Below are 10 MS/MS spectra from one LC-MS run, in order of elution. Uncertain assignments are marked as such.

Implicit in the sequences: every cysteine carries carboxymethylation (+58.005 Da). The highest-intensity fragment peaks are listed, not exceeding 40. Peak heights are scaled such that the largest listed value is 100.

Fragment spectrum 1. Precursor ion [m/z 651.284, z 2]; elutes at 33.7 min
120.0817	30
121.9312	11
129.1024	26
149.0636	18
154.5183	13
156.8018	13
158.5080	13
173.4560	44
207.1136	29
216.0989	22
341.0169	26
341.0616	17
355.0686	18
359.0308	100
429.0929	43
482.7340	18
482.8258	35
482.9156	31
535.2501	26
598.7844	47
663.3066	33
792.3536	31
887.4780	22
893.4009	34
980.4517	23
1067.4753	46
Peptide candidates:
  FSSSTEQS(+27.99)SASR - 0.15
  FSSSTEQSS(+27.99)ASR - 0.15
  FSSSTEQSSAS(+27.99)R - 0.15
Too few site-determining ions to place the modification firmly.
Annotation, assuming the first: imm. F at 120.0817; a2+ at 207.1136; y5+ at 535.2501; y6+ at 663.3066; y7+ at 792.3536; y8+ at 893.4009; y10+ at 1067.4753

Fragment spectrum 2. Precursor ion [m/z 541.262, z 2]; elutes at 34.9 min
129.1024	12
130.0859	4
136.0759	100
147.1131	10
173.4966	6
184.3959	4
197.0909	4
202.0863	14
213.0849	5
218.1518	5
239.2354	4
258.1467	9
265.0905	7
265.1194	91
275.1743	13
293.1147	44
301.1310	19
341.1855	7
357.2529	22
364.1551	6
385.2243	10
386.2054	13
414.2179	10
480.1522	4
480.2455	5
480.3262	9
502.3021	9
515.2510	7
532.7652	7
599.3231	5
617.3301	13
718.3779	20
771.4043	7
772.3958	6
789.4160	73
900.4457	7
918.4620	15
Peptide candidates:
  YEATS(+27.99)VQQK - 0.90
Mods: formylation on S5; Calculated monoisotopic mass: 1080.5088 Da; Protein: Torsin-1A-interacting protein 1 (TOR1AIP1, Q5JTV8); Organism: Homo sapiens
Annotation: y1-H2O+ at 129.1024; y1-NH3+ at 130.0859; imm. Y at 136.0759; y1+ at 147.1131; y2-NH3+ at 258.1467; a2+ at 265.1194; y2+ at 275.1743; b2+ at 293.1147; b3+ at 364.1551; y3-H2O+ at 385.2243; y3-NH3+ at 386.2054; y4+ at 502.3021; y5-H2O+ at 599.3231; y5+ at 617.3301; y6+ at 718.3779; y7-H2O+ at 771.4043; y7-NH3+ at 772.3958; y7+ at 789.4160; y8-H2O+ at 900.4457; y8+ at 918.4620

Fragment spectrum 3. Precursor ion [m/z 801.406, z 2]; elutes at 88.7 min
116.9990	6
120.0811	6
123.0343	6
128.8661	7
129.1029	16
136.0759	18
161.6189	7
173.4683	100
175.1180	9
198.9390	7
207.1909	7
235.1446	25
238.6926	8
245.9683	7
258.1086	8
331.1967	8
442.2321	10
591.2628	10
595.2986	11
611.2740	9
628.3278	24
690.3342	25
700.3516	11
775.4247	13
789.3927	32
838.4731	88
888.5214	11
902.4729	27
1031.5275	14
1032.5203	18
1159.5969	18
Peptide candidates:
  ALQEGAEIVVCTPGR picked at isotope +1 - 0.99
Mods: only the fixed ones; Calculated monoisotopic mass: 1599.7927 Da; Protein: ATP-dependent RNA helicase DDX42 (DDX42, Q86XP3); Organism: Homo sapiens
Annotation: y1+ at 175.1180; internal-EGA at 258.1086; b4+ at 442.2321; y5+ at 591.2628; y6+ at 690.3342; y7+ at 789.3927; y8+ at 902.4729; y9+ at 1031.5275; y11+ at 1159.5969

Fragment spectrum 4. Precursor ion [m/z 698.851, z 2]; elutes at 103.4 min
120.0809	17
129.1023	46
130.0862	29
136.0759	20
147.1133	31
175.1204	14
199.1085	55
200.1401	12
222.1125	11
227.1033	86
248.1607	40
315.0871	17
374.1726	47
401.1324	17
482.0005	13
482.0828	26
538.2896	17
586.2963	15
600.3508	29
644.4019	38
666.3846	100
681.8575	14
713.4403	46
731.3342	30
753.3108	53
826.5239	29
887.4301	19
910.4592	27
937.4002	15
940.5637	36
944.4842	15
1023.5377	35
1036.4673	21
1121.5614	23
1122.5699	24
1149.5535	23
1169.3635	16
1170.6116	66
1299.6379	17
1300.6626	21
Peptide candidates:
  PEFLEDPSVLTK with a sodium ion in place of a proton (+21.982 Da) (unlocalised) - 0.90
Protein: Lamina-associated polypeptide 2, isoform alpha (TMPO, P42166); Organism: Homo sapiens
Annotation: imm. F at 120.0809; y1-H2O+ at 129.1023; y1-NH3+ at 130.0862; y1+ at 147.1133; a2+ at 199.1085; b2+ at 227.1033; y2+ at 248.1607; b3+ at 374.1726; y6+ at 644.4019; b6+ at 753.3108; y8+ at 910.4592; b8+ at 937.4002; y9+ at 1023.5377; b9+ at 1036.4673; a10+ at 1121.5614; a10+ M+1 at 1122.5699; b10+ at 1149.5535; y10+ at 1170.6116; y11+ at 1299.6379

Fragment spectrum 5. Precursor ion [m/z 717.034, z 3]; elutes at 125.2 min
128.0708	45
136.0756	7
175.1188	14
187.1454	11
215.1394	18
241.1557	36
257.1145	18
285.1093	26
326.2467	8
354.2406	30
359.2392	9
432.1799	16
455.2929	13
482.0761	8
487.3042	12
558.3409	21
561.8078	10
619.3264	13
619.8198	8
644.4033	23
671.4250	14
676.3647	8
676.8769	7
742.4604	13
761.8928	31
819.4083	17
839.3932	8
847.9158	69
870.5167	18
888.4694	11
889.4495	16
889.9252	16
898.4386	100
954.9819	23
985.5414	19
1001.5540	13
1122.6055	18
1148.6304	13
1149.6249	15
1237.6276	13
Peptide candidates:
  (+27.99)-IVITGDGDIDHDQALAQAIR - 0.85
Mods: formylation on the N-terminus; Calculated monoisotopic mass: 2148.0811 Da; Protein: Band 4.1-like protein 2 (EPB41L2, O43491); Organism: Homo sapiens
Annotation: y1+ at 175.1188; internal-IT-CO at 187.1454; internal-IT at 215.1394; b2+ at 241.1557; a3+ at 326.2467; b3+ at 354.2406; y3+ at 359.2392; b4+ at 455.2929; y4+ at 487.3042; y5+ at 558.3409; y10++ at 561.8078; y11++ at 619.3264; y6+ at 671.4250; y7+ at 742.4604; y14++ at 761.8928; y15++ at 819.4083; y16-NH3++ at 839.3932; y16++ at 847.9158; y8+ at 870.5167; y17-H2O++ at 889.4495; y17-NH3++ at 889.9252; y17++ at 898.4386; y18++ at 954.9819; y9+ at 985.5414; y10+ at 1122.6055; y11+ at 1237.6276

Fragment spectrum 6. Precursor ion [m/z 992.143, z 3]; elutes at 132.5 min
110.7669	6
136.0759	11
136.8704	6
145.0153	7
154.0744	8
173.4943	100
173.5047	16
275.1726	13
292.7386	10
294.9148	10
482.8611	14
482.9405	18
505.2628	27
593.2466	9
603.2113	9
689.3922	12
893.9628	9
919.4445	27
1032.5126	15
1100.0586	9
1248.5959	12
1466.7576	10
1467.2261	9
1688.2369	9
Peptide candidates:
  ALQSLATVFSSSGYQGETDLN(+0.98)DAITEAGK - 0.55
Annotation: imm. Y at 136.0759; y3+ at 275.1726; y5+ at 505.2628; y7+ at 689.3922; y9+ at 919.4445; y10+ at 1032.5126; y12+ at 1248.5959

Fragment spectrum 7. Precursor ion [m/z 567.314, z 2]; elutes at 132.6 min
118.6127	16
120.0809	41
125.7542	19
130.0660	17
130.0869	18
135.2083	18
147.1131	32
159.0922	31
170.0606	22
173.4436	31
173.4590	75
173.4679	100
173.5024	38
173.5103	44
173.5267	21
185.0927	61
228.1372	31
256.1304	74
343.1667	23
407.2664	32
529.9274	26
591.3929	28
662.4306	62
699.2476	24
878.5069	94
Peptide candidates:
  (+27.99)-VGASEAALFLK - 0.90
Mods: formylation on the N-terminus; Calculated monoisotopic mass: 1132.6128 Da; Protein: Epidermal growth factor receptor substrate 15-like 1 (EPS15L1, Q9UBC2); Organism: Homo sapiens
Annotation: imm. F at 120.0809; y1-NH3+ at 130.0869; y1+ at 147.1131; b2+ at 185.0927; a3+ at 228.1372; b3+ at 256.1304; b4+ at 343.1667; y3+ at 407.2664; y5+ at 591.3929; y6+ at 662.4306; y8+ at 878.5069

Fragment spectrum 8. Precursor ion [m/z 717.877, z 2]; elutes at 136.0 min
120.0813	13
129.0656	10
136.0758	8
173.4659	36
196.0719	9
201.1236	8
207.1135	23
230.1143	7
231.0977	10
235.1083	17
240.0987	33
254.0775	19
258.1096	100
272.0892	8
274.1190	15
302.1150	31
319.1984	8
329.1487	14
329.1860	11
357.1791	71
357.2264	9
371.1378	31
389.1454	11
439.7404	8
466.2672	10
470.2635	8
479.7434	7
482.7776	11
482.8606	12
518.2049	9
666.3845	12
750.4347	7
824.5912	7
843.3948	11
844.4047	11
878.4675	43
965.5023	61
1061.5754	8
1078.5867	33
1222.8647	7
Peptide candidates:
  (+27.99)-TQVLSPDSLFTAK - 0.90
Mods: formylation on the N-terminus; Calculated monoisotopic mass: 1433.7402 Da; Protein: Afadin (AFDN, P55196); Organism: Homo sapiens
Annotation: imm. F at 120.0813; y2-NH3+ at 201.1236; a2+ at 230.1143; b2-H2O+ at 240.0987; b2+ at 258.1096; y3+ at 319.1984; a3+ at 329.1860; b3+ at 357.1791; y8++ at 439.7404; y4+ at 466.2672; b4+ at 470.2635; y6+ at 666.3845; y8+ at 878.4675; y9+ at 965.5023; y10+ at 1078.5867

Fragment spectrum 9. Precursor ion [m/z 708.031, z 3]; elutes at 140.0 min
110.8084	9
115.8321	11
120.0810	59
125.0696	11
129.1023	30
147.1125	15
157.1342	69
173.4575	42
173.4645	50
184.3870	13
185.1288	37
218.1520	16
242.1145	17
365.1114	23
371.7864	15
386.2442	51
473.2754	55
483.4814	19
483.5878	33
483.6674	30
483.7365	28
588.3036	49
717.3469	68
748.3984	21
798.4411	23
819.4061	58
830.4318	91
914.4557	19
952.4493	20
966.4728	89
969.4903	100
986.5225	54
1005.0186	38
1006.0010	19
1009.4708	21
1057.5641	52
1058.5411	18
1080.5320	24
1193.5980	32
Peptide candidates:
  LAGGNDVGIFVAGVLEDSPAAK with a sodium ion in place of a proton (+21.982 Da) (unlocalised) - 0.90
Protein: Tight junction protein 1 (TJP1, Q07157); Organism: Homo sapiens
Annotation: imm. F at 120.0810; y1-H2O+ at 129.1023; y1+ at 147.1125; a2+ at 157.1342; b2+ at 185.1288; y2+ at 218.1520; y4+ at 386.2442; y5+ at 473.2754; y6+ at 588.3036; y7+ at 717.3469; b9+ at 819.4061; y8+ at 830.4318; b10+ at 966.4728; y20++ at 969.4903; y10+ at 986.5225; y21++ at 1005.0186; y11+ at 1057.5641; b13+ at 1193.5980

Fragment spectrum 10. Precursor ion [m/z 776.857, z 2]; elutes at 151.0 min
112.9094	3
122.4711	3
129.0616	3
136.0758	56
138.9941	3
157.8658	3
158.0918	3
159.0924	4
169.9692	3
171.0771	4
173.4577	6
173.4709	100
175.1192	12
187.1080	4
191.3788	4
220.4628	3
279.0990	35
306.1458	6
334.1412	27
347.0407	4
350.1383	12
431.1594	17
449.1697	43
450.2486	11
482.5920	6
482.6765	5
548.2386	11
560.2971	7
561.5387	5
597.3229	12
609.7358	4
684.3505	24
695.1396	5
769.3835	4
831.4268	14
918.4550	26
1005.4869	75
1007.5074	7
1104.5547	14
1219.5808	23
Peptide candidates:
  (+27.99)-AAYDVSSFSFFQR - 0.85
Mods: formylation on the N-terminus; Calculated monoisotopic mass: 1551.6994 Da; Protein: Synaptobrevin homolog YKT6 (YKT6, O15498); Organism: Homo sapiens
Annotation: imm. Y at 136.0758; y1-NH3+ at 158.0918; b2+ at 171.0771; y1+ at 175.1192; internal-VS at 187.1080; internal-YD at 279.0990; a3+ at 306.1458; b3+ at 334.1412; internal-AYD at 350.1383; b4-H2O+ at 431.1594; b4+ at 449.1697; y3+ at 450.2486; b5+ at 548.2386; y4+ at 597.3229; y5+ at 684.3505; y6+ at 831.4268; y7+ at 918.4550; y8+ at 1005.4869; y9+ at 1104.5547; y10+ at 1219.5808

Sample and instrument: Organism(s): Homo sapiens. Sample details: material: immortalized podocytes, streptavidin pulldown; treatment: BioID bait Rac1; genotype: wild type. The enzyme used for digestion was trypsin. Data were collected on Orbitrap Fusion.